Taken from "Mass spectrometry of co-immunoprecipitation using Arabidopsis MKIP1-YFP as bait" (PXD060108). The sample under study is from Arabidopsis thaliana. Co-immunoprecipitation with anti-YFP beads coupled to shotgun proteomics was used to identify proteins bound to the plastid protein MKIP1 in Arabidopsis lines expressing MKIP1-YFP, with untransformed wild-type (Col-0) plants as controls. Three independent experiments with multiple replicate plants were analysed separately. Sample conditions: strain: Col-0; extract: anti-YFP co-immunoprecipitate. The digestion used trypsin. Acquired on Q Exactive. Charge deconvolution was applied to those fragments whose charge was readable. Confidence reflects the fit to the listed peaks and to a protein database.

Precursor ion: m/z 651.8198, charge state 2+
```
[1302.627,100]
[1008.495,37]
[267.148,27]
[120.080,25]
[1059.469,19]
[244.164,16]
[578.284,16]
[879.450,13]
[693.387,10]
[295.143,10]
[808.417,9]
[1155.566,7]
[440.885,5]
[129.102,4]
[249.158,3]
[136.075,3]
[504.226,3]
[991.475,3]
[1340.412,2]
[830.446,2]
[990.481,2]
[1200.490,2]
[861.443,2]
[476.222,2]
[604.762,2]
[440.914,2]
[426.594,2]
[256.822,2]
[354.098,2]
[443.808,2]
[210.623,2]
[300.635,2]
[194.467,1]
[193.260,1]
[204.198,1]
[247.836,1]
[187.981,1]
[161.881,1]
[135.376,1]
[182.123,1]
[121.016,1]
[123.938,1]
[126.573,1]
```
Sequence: FFEADSLLNPK, carrying a sodium ion in place of a proton (+21.982 Da) at an undetermined site
Probability: 90%
Protein: Protein TIC 214 (TIC214, P56785)
Protein's organism: Arabidopsis thaliana
Observed mass: 1301.625 Da
Peak assignments: 120.080 = imm. F, 129.102 = y1-H2O, 244.164 = y2, 267.148 = a2, 295.143 = b2, 578.284 = y10 2+, 808.417 = y7, 861.443 = y8-H2O, 879.450 = y8, 990.481 = y9-H2O, 991.475 = y9-NH3, 1008.495 = y9, 1059.469 = b9, 1155.566 = y10, 1302.627 = precursor